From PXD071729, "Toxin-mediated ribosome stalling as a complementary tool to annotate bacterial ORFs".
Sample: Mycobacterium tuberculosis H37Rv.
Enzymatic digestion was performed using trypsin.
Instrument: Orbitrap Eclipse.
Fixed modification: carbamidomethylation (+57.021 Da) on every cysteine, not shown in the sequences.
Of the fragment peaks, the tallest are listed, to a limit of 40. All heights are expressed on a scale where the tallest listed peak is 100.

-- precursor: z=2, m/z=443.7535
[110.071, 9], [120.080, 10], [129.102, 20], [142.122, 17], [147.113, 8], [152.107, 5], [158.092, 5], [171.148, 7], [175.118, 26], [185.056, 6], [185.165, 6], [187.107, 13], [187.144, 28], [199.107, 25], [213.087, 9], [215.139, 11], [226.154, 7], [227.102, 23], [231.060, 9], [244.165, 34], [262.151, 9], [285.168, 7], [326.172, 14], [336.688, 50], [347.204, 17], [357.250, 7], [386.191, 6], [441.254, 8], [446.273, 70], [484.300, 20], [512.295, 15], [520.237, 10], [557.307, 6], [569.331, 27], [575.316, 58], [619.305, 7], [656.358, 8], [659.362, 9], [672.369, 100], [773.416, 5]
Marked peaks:
- y(1) +R, 175.118
- y(3) +AT, 347.204
- y(4) +V, 446.273
- y(5) +E, 575.316
- y(6) +P, 672.369
- y(6) 2+, 336.688
- y(7) +T, 773.416
- b(2) +IT, 215.139
- y(1)-NH3, 158.092
- y(5)-H2O, 557.307
- a(2), 187.144
- internal TP, 199.107
- internal PE, 227.102
- internal PEV, 326.172
Potential peptides: {"ITPEVATR": 0.99}
Modified residues: none
Calculated monoisotopic mass: 885.4920 Da
Intensity explained: 60%
Cleavages seen: 6 of 7
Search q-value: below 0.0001
Protein: Mycofactocin maturase MftC (mftC, P9WJ79)
Residues whose order the peaks leave open: A6-T7
Probably mixed in: RLGGGAPTVEESR [z=3] - y(2) 262.151, b(5) 441.254, b(6) 512.295, y(4) 520.237, y(5) 619.305